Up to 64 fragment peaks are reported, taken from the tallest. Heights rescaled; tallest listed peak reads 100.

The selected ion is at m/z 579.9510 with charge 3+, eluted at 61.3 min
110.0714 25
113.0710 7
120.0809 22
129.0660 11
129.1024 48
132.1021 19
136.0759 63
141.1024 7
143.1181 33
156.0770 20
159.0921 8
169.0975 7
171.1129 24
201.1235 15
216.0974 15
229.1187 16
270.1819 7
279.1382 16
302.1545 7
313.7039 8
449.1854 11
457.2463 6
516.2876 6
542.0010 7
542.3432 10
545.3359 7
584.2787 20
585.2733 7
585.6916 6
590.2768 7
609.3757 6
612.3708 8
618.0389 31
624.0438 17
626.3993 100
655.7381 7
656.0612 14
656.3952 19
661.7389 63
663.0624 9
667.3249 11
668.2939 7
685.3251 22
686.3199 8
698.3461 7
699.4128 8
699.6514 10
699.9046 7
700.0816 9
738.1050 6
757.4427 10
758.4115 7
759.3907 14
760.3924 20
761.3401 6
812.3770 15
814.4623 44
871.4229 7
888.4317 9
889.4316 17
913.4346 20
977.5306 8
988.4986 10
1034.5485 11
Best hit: GASQAGMTGYGMPRQIL (0.99)
Modified residues: none
Theoretical neutral mass: 1736.8338 Da
Bonds covered: 8 of 16
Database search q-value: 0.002
Neutral mass: 1736.831 Da
Order not shown by the fragments: G1-A2, Q4-T8, P13-I16
What each peak is:
129.07 b2
132.10 y1
136.08 Y immonium
216.10 b3
313.70 y5++
449.19 int. YGMP
609.38 y5-NH3
626.40 y5
757.44 y6
814.46 y7
977.53 y8
1034.55 y9

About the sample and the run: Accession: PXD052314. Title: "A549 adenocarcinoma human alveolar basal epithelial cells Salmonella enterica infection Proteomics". Species in the dataset: Escherichia coli and Homo sapiens. Data were acquired on peptides that had not been treated with a protease. Instrument and fragmentation method: Orbitrap Exploris 480, HCD.